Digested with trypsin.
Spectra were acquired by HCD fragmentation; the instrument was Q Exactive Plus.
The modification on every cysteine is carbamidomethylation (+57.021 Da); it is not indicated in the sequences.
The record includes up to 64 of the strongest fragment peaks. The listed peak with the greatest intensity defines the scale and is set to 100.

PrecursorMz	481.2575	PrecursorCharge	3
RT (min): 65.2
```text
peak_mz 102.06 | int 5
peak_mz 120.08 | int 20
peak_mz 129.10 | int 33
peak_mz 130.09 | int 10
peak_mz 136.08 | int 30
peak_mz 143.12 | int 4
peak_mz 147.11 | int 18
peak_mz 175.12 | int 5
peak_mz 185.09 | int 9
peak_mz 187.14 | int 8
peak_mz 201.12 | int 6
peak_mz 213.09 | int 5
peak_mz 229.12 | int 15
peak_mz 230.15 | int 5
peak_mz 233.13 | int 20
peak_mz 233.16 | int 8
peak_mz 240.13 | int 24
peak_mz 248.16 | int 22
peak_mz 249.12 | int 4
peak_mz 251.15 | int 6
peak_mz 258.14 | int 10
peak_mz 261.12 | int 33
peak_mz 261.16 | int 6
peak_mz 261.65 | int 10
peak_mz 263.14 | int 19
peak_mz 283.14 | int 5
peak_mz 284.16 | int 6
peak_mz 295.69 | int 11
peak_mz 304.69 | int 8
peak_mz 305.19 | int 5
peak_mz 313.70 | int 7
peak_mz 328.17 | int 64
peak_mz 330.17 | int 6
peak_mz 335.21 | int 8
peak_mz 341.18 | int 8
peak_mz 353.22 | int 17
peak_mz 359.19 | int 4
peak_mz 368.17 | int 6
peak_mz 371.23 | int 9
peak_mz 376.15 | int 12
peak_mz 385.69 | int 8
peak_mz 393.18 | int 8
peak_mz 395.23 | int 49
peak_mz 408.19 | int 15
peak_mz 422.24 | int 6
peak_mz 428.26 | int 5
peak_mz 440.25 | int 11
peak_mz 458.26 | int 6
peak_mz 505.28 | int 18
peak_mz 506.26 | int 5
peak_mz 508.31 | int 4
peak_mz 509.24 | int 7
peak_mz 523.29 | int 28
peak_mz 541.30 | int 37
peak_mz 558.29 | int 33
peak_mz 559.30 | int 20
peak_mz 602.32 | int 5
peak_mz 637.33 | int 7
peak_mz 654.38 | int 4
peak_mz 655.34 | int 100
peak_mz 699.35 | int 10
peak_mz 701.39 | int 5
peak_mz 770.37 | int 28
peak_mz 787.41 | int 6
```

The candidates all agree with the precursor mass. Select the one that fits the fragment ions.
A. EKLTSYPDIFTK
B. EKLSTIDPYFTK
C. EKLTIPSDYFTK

Option B: EKLSTIDPYFTK. Matched b and y ions: 7 for A, 12 for B and 6 for C.

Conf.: firm, 99%
Fragment ions: 102.06 a(1); 120.08 imm(F); 129.10 y(1)-18; 130.09 y(1)-17; 136.08 imm(Y); 147.11 y(1); 185.09 int. DP-28; 201.12 int. LS; 213.09 int. DP; 229.12 int. ID; 230.15 a(2); 233.13 int. PY-28; 240.13 b(2)-18; 248.16 y(2); 249.12 int. FT; 258.14 b(2); 261.12 int. PY; 328.17 y(5)(2+); 330.17 int. TID; 353.22 b(3)-18; 371.23 b(3); 376.15 int. DPY; 385.69 y(6)(2+); 395.23 y(3); 408.19 int. PYF; 440.25 b(4)-18; 458.26 b(4); 509.24 int. PYFT; 541.30 b(5)-18; 558.29 y(4); 559.30 b(5); 637.33 y(5)-18; 654.38 b(6)-18; 655.34 y(5); 770.37 y(6)